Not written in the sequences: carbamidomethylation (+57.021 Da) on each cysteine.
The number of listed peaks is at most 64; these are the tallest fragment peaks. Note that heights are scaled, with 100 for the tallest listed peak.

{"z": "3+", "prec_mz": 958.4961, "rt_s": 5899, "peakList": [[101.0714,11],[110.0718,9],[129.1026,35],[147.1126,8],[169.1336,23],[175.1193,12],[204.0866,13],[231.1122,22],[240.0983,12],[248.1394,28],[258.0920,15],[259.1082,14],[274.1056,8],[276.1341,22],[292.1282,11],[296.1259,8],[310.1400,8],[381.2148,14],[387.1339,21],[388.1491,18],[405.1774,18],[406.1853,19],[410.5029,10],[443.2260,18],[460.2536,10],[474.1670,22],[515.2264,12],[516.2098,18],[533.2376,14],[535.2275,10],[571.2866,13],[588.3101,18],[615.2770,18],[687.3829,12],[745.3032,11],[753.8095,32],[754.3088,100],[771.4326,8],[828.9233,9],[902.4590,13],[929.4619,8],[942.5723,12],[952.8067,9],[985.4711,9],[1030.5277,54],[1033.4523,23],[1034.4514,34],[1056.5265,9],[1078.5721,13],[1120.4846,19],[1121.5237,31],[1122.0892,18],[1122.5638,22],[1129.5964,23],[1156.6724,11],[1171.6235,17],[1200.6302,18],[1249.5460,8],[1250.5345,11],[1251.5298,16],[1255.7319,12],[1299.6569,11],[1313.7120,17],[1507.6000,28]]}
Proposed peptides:
#1 QFEQVSGNLASGDKVLAVAGSQVQQANK	strong, 90%
Molecular formula: C122H201N37O43; Backbone bonds with an ion: 12 of 27; Precursor neutral mass: 2872.466 Da; Order not shown by the fragments: Q1-F2, V5-V15, A19-G20, S21-Q22, Q25-N27
Fragment ions:
a1: 101.0714
y1-H2O: 129.1026
y1: 147.1126
a2: 248.1394
b2-NH3: 259.1082
b2: 276.1341
b3-NH3: 388.1491
b3: 405.1774
y4-NH3: 443.2260
y4: 460.2536
b4-H2O: 515.2264
b4-NH3: 516.2098
b4: 533.2376
y5-NH3: 571.2866
y5: 588.3101
b5-NH3: 615.2770
y6: 687.3829
b16-NH3(2+): 828.9233
y8: 902.4590
prec-NH3(3+): 952.8067
b9-H2O: 985.4711
y10: 1030.5277
b10-H2O: 1056.5265
y11: 1129.5964
y12: 1200.6302
y26(2+): 1299.6569
y13: 1313.7120
Probably mixed in: SGEMKEVDVGGVGTALLVR, charge 2, m/z 959.01; its peaks: y1 175.1193, b3 274.1056, y10 942.5723, y12 1156.6724, y13 1255.7319

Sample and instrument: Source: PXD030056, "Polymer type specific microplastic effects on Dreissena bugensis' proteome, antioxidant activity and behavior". Organism of origin: Dreissena rostriformis bugensis. Proteins were subjected to digestion with trypsin. Instrument used: Q Exactive HF-X.